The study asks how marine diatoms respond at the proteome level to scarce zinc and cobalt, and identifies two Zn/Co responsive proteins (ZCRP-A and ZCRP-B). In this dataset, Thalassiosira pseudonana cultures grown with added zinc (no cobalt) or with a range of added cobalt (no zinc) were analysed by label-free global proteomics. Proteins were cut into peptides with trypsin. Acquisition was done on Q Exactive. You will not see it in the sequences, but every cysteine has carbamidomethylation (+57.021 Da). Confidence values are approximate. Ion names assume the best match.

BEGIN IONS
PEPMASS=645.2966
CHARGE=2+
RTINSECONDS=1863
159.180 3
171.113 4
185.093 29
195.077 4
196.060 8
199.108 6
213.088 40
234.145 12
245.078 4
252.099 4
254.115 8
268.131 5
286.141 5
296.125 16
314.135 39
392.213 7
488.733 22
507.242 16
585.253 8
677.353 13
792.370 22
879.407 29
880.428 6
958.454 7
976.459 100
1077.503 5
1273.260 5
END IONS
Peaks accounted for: y2 = 234.145, y4 = 392.213, y5 = 507.242, y7 = 677.353, y8 = 792.370, y9 = 879.407, y10 = 976.459, y10++ = 488.733, y11 = 1077.503, b2 = 213.088, b3 = 314.135, y10-H2O = 958.454, b2-H2O = 195.077, b3-H2O = 296.125, a2 = 185.093, a3 = 286.141, internal-GI = 171.113, internal-PT = 199.108, internal-PSDGID = 585.253
Candidates, best first:
#1 DPTPSDGIDSASK - very strong
Modified residues: none
Chemical formula: C52H84N14O24
Precursor error: +0.3 ppm
Explained intensity: 90%
Cleavages seen: 8 of 12
From protein: EamA domain-containing protein (THAPSDRAFT_55, B8C2I1)
Measured neutral mass: 1288.579 Da
Order not shown by the fragments: D1-P2, G7-I8, S10-A11, S12-K13